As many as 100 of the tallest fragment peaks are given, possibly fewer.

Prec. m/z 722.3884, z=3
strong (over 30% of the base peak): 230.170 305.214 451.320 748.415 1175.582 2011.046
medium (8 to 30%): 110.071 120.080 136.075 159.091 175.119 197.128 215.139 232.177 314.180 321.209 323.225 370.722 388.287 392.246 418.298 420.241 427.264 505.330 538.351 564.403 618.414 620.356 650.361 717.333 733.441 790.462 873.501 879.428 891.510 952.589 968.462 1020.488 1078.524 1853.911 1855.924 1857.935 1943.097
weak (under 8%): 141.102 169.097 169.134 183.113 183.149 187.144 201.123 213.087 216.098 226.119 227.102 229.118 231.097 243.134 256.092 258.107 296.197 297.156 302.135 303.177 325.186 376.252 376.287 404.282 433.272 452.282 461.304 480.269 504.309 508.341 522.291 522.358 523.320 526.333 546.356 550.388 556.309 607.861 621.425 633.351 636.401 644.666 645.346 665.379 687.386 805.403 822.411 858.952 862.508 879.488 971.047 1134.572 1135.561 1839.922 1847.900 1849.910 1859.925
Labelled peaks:
175.119,y(1)+ +R
303.177,y(2)+ +Q
650.361,y(5)+ +SIF
822.411,y(7)+ +GD
879.428,y(8)+ +G
1078.524,y(10)+ +AQ
1175.582,y(11)+ +P
392.246,b(1)+ +[TMTpro]-S
505.330,b(2)+ +I
618.414,b(3)+ +L
733.441,b(4)+ +D
790.462,b(5)+ +G
891.510,b(6)+ +T
873.501,b(6)-H2O+
297.156,internal PAQ
120.080,imm(F)
305.214,cleaved tag
Candidate peptides:
1) [TMTpro]-SILDGTVPAQGGDSIFQR	very high
Molecular formula: C88[13C]7H154N24[15N]2O31 | Theoretical neutral mass: 2164.1449 Da | Mass error: -0.7 ppm | Explained intensity: 27% | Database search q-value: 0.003 | Protein match: Protein disulfide-isomerase TMX3 (Tmx3, Q8BXZ1) | Position in protein: 341-358 | Taxon: Mus musculus | Cleavage: one end was not made by the enzyme

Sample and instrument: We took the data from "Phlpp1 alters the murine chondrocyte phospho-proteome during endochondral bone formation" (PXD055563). Derived from Mus musculus. Sample conditions: material: chondrocytes; extract: total protein (unenriched); fraction: 04. Enzyme: trypsin. Run on Orbitrap Fusion Lumos.